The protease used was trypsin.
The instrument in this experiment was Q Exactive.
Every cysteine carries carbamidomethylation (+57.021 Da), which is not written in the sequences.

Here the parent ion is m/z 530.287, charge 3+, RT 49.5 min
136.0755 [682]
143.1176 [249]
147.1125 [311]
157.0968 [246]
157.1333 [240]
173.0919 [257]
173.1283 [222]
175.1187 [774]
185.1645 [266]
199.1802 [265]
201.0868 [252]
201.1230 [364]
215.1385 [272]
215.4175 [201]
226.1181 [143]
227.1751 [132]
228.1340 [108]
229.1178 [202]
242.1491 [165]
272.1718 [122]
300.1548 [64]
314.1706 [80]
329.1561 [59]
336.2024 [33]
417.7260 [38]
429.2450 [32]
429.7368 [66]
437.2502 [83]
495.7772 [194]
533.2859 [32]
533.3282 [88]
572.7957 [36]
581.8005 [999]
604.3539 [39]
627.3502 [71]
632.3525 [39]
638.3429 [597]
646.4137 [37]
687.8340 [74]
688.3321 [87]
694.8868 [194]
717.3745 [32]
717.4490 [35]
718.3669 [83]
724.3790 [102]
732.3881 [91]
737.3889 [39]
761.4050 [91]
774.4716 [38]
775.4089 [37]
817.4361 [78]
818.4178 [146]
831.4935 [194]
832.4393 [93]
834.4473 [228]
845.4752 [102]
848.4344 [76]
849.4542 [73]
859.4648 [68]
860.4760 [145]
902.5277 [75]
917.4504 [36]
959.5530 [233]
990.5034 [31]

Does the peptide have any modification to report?
The answer is no.

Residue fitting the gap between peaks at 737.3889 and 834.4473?
The gap equals 97.0584 and corresponds to proline (P), which has a residue mass of 97.0528.

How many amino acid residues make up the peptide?
Peptide length = 15 residues.

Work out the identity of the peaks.
y1 175.1187; y7 737.3889; y8 834.4473; y8++ 417.7260; y9++ 495.7772; y11++ 581.8005; y12++ 638.3429; y13++ 694.8868; b2 201.0868; b3 314.1706; y11-H2O++ 572.7957; a2 173.0919; internal LL-CO 199.1802; internal LL 227.1751; internal GDR 329.1561; imm. Y 136.0755

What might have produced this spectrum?
EALLGDRPGSYAIAR (confident, 99%)

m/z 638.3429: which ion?
m/z 638.3429, ion y12++, the last 12 residues (LGDRPGSYAIAR), charge 2+.

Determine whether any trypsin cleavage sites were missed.
It has none.